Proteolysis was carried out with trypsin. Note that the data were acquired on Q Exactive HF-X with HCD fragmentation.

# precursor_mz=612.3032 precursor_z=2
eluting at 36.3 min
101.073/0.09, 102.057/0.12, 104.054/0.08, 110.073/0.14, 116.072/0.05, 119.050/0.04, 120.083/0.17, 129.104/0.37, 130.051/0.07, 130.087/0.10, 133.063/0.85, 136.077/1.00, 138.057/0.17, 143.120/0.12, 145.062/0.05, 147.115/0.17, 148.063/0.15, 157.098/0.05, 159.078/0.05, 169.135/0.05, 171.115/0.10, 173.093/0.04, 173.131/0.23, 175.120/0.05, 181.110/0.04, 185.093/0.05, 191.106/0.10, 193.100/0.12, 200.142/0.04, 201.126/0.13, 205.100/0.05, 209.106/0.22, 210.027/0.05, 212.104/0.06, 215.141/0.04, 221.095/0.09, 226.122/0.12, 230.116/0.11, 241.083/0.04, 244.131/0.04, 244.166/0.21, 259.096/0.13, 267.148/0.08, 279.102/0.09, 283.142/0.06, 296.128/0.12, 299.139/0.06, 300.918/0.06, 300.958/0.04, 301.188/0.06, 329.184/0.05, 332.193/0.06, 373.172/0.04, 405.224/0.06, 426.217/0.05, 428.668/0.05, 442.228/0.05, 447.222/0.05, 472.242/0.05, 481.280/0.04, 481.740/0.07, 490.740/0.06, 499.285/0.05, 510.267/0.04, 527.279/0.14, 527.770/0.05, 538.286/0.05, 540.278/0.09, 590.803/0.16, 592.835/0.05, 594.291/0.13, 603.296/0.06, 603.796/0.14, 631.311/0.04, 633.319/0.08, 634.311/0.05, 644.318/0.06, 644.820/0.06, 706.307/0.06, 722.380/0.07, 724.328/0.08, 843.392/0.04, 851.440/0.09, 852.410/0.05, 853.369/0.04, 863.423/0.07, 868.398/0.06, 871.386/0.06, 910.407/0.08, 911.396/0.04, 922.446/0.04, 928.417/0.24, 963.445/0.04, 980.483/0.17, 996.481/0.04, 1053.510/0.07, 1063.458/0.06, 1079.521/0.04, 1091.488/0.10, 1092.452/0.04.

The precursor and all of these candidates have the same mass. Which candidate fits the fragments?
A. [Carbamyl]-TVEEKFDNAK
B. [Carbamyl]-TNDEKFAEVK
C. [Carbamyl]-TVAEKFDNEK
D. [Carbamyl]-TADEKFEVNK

It's A: [Carbamyl]-TVEEKFDNAK.

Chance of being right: 90%
Peak labels: immonium E at 102.057, immonium F at 120.083, y1-H2O at 129.104, y1-NH3 at 130.087, b1 at 145.062, y1 at 147.115, y2-H2O at 200.142, y2-NH3 at 201.126, b2-H2O at 226.122, b2 at 244.131, y3 at 332.193, b3 at 373.172, y7^2 at 426.217, y4 at 447.222, y8-H2O^2 at 481.740, y8^2 at 490.740, y9^2 at 540.278, y5 at 594.291, precursor-H2O^2 at 603.296, precursor-NH3^2 at 603.796, y6 at 722.380, y7 at 851.440, y8-NH3 at 963.445, y8 at 980.483, y9 at 1079.521